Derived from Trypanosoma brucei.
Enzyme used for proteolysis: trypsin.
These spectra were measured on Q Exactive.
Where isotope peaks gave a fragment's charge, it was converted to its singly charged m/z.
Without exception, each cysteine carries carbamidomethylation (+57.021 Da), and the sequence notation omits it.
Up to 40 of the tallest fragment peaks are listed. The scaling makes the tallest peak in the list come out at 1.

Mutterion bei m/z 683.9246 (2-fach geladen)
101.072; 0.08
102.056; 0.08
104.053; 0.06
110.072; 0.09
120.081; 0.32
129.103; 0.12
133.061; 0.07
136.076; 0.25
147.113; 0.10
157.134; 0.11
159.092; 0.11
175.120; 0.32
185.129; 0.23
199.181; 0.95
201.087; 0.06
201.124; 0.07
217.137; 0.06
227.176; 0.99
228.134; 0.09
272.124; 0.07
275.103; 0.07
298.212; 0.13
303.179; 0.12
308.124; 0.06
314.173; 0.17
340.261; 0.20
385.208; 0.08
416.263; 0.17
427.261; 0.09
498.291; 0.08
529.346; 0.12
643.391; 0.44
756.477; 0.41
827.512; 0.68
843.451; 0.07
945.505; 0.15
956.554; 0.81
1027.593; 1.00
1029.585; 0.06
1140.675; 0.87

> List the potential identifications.
ILLAEALNILQR
Certainty: very high

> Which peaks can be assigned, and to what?
101.072 (immonium Q), 102.056 (immonium E), 157.134 (int LA-CO), 175.120 (y1), 185.129 (int LA), 199.181 (a2), 201.087 (int AE), 227.176 (b2), 228.134 (int LN), 272.124 (int AEA), 298.212 (int LLA), 303.179 (y2), 314.173 (int LAE), 340.261 (b3), 385.208 (int LAEA), 416.263 (y3), 529.346 (y4), 643.391 (y5), 756.477 (y6), 827.512 (y7), 956.554 (y8), 1027.593 (y9), 1140.675 (y10)

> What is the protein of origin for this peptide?
Uncharacterized protein (Tb07.10C21.500, Q582G8), residues 5 to 16.

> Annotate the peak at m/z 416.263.
At m/z 416.263: y3, corresponding to the last 3 residues (LQR), charge 1+.